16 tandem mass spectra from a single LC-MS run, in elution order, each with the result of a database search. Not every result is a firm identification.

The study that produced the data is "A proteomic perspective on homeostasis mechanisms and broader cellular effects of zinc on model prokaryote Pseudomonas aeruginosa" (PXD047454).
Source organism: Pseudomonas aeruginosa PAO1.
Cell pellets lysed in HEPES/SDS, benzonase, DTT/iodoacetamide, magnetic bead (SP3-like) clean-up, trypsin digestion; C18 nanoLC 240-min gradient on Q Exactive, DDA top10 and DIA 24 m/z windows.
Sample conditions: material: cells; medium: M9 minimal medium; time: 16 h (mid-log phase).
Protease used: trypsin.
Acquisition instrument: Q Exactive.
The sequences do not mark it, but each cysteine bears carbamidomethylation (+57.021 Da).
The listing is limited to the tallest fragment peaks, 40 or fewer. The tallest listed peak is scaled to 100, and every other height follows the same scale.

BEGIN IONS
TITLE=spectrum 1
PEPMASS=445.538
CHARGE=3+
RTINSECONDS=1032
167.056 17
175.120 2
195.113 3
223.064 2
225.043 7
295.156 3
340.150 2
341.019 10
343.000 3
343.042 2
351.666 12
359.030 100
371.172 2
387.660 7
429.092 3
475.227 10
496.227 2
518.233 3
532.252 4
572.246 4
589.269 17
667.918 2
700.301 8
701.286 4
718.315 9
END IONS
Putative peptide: MKEEVENNRGE
ID confidence: probable, 90%
Next best: n/a
Explained intensity: 24%; Protein: Phosphate-specific transport system accessory protein PhoU homolog (phoU, Q51547); Observed mass: 1333.592 Da
Labelled peaks:
- b3-H2O, 371.172
- y4, 475.227
- b4, 518.233
- y5-NH3, 572.246
- y5, 589.269
- y6-H2O, 700.301
- y6-NH3, 701.286
- y6, 718.315

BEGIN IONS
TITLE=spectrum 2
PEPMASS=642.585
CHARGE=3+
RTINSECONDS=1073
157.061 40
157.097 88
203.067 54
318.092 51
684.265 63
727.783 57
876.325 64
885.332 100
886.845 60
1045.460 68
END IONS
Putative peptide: GVSDDSCCGGAHAQEM[Oxidation]TK
ID confidence: possible, 60%
Next best: n/a
Observed mass: 1924.733 Da
Labelled peaks:
- b2, 157.097
- internal SD, 203.067
- internal SDD, 318.092
- y16-H2O(2+), 876.325
- y16(2+), 885.332
- y10, 1045.460

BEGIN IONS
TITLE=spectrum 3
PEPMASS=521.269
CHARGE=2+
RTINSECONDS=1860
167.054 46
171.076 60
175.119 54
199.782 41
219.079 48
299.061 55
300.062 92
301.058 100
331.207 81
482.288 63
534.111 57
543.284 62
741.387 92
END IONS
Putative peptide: QATPTPDGVR
ID confidence: probable, 90%
Next best: n/a
Explained intensity: 34%; Protein: Cytochrome c (PA0541, Q9I5Z5); Observed mass: 1040.523 Da
Labelled peaks:
- y1, 175.119
- y3, 331.207
- y5, 543.284
- y7, 741.387

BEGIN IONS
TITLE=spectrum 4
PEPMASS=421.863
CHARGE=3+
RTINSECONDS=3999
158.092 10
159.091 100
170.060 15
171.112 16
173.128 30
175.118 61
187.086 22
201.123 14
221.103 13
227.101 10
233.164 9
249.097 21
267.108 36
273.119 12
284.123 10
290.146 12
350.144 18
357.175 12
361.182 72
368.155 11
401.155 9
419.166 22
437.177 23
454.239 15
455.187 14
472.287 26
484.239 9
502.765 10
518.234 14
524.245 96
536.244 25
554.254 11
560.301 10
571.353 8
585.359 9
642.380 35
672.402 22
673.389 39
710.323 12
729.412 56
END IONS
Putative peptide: EHTSVWYADR
ID confidence: confident, 99%
Next best: n/a
Explained intensity: 55%; Protein: Small ribosomal subunit protein uS3 (rpsC, Q9HWE1); Observed mass: 1262.567 Da
Labelled peaks:
- y1-NH3, 158.092
- immonium W, 159.091
- y1, 175.118
- b2-H2O, 249.097
- b2, 267.108
- y2-NH3, 273.119
- y2, 290.146
- b3-H2O, 350.144
- y3, 361.182
- b3, 368.155
- b4-H2O, 437.177
- b4, 455.187
- y4, 524.245
- b5-H2O, 536.244
- b5, 554.254
- y5, 710.323

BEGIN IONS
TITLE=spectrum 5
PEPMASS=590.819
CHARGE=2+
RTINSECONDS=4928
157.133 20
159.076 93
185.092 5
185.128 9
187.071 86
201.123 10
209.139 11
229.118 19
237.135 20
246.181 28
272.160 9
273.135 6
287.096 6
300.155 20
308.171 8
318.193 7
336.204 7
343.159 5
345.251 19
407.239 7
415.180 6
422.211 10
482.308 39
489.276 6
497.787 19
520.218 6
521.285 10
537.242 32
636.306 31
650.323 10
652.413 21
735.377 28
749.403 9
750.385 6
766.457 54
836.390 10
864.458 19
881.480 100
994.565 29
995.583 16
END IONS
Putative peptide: DALDNGLHVVK
ID confidence: confident, 99%
Next best: n/a
Explained intensity: 81%; Protein: 2-oxoglutarate dehydrogenase E1 component (sucA, Q9I3D3); Observed mass: 1179.623 Da
Labelled peaks:
- internal AL-CO, 157.133
- a2, 159.076
- internal AL, 185.128
- b2, 187.071
- internal LD-CO, 201.123
- internal HV-CO, 209.139
- internal LD, 229.118
- internal HV, 237.135
- y2, 246.181
- a3, 272.160
- internal DNG, 287.096
- b3, 300.155
- internal GLH, 308.171
- y6-NH3(2+), 318.193
- internal HVV, 336.204
- internal LDN, 343.159
- y3, 345.251
- internal GLHV, 407.239
- b4, 415.180
- internal NGLH, 422.211
- y4, 482.308
- y9-NH3(2+), 489.276
- y9(2+), 497.787
- y6, 652.413
- y7, 766.457
- b8, 836.390
- y8-NH3, 864.458
- y8, 881.480
- y9, 994.565

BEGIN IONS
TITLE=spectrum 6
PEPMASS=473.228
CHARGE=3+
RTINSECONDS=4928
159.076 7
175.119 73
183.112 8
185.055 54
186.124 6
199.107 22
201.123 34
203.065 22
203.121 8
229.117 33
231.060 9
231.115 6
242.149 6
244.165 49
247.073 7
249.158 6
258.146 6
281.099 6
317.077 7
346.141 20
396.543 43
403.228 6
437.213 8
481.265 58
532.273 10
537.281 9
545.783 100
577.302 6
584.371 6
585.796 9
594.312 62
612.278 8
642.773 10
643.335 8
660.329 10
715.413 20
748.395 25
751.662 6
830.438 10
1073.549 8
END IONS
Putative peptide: DDPEGRPTIFDR
ID confidence: confident, 99%
Next best: n/a
Explained intensity: 53%; Protein: Ribosomal large subunit pseudouridine synthase B (rluB, Q9HZ55); Observed mass: 1416.662 Da
Labelled peaks:
- y1, 175.119
- internal PT, 199.107
- a2, 203.065
- b2, 231.060
- y10(3+), 396.543
- y3, 437.213
- y8(2+), 481.265
- y9(2+), 545.783
- y10-NH3(2+), 585.796
- y10(2+), 594.312
- y6, 748.395

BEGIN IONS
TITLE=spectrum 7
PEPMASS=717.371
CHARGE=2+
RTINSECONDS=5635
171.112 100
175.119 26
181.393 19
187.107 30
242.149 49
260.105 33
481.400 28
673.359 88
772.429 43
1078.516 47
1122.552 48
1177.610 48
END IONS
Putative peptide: VAAASDFVAEQAVR
ID confidence: probable, 90%
Next best: n/a
Explained intensity: 55%; Protein: Bifunctional glutamine synthetase adenylyltransferase/adenylyl-removing enzyme (glnE, Q9HUF4); Observed mass: 1432.727 Da
Labelled peaks:
- b2, 171.112
- y1, 175.119
- b3, 242.149
- y6, 673.359
- y7, 772.429

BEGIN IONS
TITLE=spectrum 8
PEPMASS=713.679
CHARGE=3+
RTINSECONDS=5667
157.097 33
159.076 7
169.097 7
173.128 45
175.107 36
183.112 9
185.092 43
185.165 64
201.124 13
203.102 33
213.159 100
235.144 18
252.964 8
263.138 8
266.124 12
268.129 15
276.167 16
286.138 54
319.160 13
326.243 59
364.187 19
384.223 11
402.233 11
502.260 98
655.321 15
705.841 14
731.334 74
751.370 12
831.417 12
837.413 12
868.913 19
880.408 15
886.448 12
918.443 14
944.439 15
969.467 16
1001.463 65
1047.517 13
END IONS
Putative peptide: TTTVYVTHDQIEAM[Oxidation]TLGDK
ID confidence: probable, 90%
Next best: n/a
Explained intensity: 26%; Protein: Probable ATP-binding component of ABC transporter (PA3187, Q9HZ51); Observed mass: 2138.015 Da
Labelled peaks:
- a2, 175.107
- b2-H2O, 185.092
- b2, 203.102
- b3-H2O, 286.138
- y3, 319.160
- internal TVY, 364.187
- y7, 751.370
- y15(2+), 868.913
- y8, 880.408
- y16-CH4SO(2+), 886.448
- y16(2+), 918.443
Probably co-isolated: VILVGNVGGDPETR, charge 2, m/z 713.39; its peaks: b2 213.159, y2 276.167, b3 326.243, y4 502.260, y7 731.334, y9 944.439, y10 1001.463

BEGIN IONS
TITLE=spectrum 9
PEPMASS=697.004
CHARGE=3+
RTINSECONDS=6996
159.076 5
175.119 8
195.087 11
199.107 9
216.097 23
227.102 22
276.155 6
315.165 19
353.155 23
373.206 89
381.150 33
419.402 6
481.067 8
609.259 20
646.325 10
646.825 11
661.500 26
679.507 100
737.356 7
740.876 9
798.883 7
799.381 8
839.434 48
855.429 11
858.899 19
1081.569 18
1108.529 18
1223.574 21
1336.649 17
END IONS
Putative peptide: DAGHIDTRPVTQYFDPEK
ID confidence: probable, 90%
Next best: n/a
Explained intensity: 54%; Protein: Methionine--tRNA ligase (metG, Q9HYC7); Observed mass: 2087.990 Da
Labelled peaks:
- a2, 159.076
- internal GH, 195.087
- internal PE-CO, 199.107
- a3, 216.097
- internal PE, 227.102
- y2, 276.155
- a4, 353.155
- y3, 373.206
- b4, 381.150
- b6, 609.259
- b12(2+), 646.325
- b12(2+) M+1, 646.825
- y12(2+), 740.876
- b15(2+), 858.899
- y9-H2O, 1108.529
- y10, 1223.574

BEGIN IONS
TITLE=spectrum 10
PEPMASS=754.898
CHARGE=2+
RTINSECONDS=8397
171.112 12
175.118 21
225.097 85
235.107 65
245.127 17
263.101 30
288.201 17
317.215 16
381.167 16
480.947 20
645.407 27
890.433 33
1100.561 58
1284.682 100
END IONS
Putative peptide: SHPFEGILPNLER
ID confidence: possible, 60%
Next best: n/a
Observed mass: 1507.781 Da
Labelled peaks:
- y1, 175.118
- b2, 225.097
- y11, 1284.682

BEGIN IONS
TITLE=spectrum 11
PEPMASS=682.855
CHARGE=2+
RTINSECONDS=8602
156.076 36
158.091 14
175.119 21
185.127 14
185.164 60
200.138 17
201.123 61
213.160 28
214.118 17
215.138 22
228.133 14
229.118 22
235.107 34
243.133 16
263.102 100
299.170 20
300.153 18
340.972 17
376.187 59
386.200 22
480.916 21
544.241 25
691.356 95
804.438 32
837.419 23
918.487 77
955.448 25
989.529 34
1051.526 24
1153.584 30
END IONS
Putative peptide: FDLANLSSLQEK
ID confidence: probable, 90%
Next best: n/a
Explained intensity: 64%; Protein: AI-2E family transporter (PA2651, Q9I0I7); Observed mass: 1363.695 Da
Labelled peaks:
- internal LA, 185.127
- internal NL-CO, 200.138
- internal LS, 201.123
- internal NL, 228.133
- internal DL, 229.118
- a2, 235.107
- b2, 263.102
- internal LAN, 299.170
- internal DLA, 300.153
- b3, 376.187
- y3-H2O, 386.200
- b5-NH3, 544.241
- y6, 691.356
- y7, 804.438
- y8, 918.487
- y9, 989.529

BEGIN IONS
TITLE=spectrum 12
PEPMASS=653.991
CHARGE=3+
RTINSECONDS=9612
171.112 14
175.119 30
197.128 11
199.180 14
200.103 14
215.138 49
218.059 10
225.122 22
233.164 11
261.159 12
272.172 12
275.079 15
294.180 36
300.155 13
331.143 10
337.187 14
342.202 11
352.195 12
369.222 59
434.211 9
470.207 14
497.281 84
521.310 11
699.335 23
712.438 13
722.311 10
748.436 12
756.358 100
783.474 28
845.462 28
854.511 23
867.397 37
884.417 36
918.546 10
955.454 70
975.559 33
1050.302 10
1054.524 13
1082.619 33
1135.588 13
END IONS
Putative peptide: ELGMGSFLAVAQGSDQPPR
ID confidence: confident, 99%
Next best: n/a
Explained intensity: 63%; Protein: Cytosol aminopeptidase (pepA, O68822); Observed mass: 1958.951 Da
Labelled peaks:
- y1, 175.119
- internal AQ, 200.103
- a2, 215.138
- b2-H2O, 225.122
- internal FL-CO, 233.164
- internal FL, 261.159
- y2, 272.172
- b3, 300.155
- y3-NH3, 352.195
- y3, 369.222
- b5-H2O, 470.207
- y4, 497.281
- y6, 699.335
- b7, 722.311
- y7, 756.358
- y8-NH3, 867.397
- y8, 884.417
- y9, 955.454
- y10, 1054.524
Probably co-isolated: GLCGGLNINLFK, charge 2, m/z 653.35; its peaks: b2 171.112, y2 294.180, b3 331.143, y6 748.436, y9 975.559, y10 1135.588

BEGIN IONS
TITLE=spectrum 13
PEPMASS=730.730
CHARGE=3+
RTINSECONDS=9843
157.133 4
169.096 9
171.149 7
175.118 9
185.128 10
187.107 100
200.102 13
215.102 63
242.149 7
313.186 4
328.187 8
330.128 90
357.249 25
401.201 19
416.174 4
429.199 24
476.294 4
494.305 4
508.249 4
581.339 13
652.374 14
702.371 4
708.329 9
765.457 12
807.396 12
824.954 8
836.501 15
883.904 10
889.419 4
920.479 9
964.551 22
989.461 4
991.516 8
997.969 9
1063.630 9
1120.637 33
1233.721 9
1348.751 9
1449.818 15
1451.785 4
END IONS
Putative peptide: DVDVIAQTDLGVQALASHPLK
ID confidence: confident, 99%
Next best: n/a
Explained intensity: 83%; Protein: Putative 4-hydroxy-4-methyl-2-oxoglutarate aldolase (PA1772, Q9I2W7); Observed mass: 2189.168 Da
Labelled peaks:
- internal IA-CO, 157.133
- internal IA, 185.128
- a2, 187.107
- internal AQ, 200.102
- b2, 215.102
- internal IAQ, 313.186
- internal DVI, 328.187
- b3, 330.128
- y3, 357.249
- a4, 401.201
- internal AQTD, 416.174
- b4, 429.199
- y4-H2O, 476.294
- y4, 494.305
- y5, 581.339
- y6, 652.374
- y7, 765.457
- y16(2+), 824.954
- y8, 836.501
- y9, 964.551
- y10, 1063.630
- y11, 1120.637
- y12, 1233.721
- y13, 1348.751
- y14, 1449.818

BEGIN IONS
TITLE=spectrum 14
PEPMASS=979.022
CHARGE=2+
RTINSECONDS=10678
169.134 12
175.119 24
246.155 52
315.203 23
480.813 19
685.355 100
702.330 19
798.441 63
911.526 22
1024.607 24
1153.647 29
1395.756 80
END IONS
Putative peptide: GLYDLGNAELILPVAGDAR
ID confidence: probable, 90%
Next best: n/a
Explained intensity: 84%; Protein: GNAT family N-acetyltransferase (PA5003, Q9HUG2); Observed mass: 1956.029 Da
Labelled peaks:
- y1, 175.119
- y2, 246.155
- y7, 685.355
- y8, 798.441
- y9, 911.526
- y10, 1024.607
- y11, 1153.647
- y14, 1395.756

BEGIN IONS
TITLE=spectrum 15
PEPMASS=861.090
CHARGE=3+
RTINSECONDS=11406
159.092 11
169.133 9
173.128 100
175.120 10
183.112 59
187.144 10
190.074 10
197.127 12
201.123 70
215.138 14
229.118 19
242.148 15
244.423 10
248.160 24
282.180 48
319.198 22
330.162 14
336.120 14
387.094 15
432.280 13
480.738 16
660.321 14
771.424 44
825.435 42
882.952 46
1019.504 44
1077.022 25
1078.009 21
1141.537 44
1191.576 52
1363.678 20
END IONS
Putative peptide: VTVEDCLDNVDNRFELVMLATK
ID confidence: probable, 90%
Next best: n/a
Explained intensity: 64%; Protein: DNA-directed RNA polymerase subunit omega (rpoZ, Q9HTM1); Observed mass: 2580.248 Da
Labelled peaks:
- a2, 173.128
- b2-H2O, 183.112
- b2, 201.123
- internal VE, 229.118
- y2, 248.160
- b3-H2O, 282.180
- y3, 319.198
- y4, 432.280
- y14(2+), 825.435
- y15(2+), 882.952
- y17(2+), 1019.504
- y18(2+), 1077.022
- y19(2+), 1141.537

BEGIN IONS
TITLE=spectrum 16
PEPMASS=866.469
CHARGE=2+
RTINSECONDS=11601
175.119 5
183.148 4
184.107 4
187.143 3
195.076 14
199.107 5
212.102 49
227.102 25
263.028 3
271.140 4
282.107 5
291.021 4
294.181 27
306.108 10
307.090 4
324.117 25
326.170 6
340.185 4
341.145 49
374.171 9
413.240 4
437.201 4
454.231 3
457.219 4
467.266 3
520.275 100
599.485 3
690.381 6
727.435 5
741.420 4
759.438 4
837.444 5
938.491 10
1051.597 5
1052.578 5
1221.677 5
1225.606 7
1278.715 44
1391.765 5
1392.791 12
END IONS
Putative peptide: NPEIGGLLTFGIPEFK
ID confidence: confident, 99%
Next best: n/a
Explained intensity: 79%; Protein: Glutamate synthase small chain (gltD, G3XD09); Observed mass: 1730.923 Da
Labelled peaks:
- a2, 184.107
- b2-NH3, 195.076
- internal PE-CO, 199.107
- b2, 212.102
- internal PE, 227.102
- y2, 294.181
- b3-NH3, 324.117
- internal PEI, 340.185
- b3, 341.145
- internal PEF, 374.171
- b4-NH3, 437.201
- b4, 454.231
- y4, 520.275
- y6, 690.381
- y7, 837.444
- y8, 938.491
- y9, 1051.597
- y11, 1221.677
- y12, 1278.715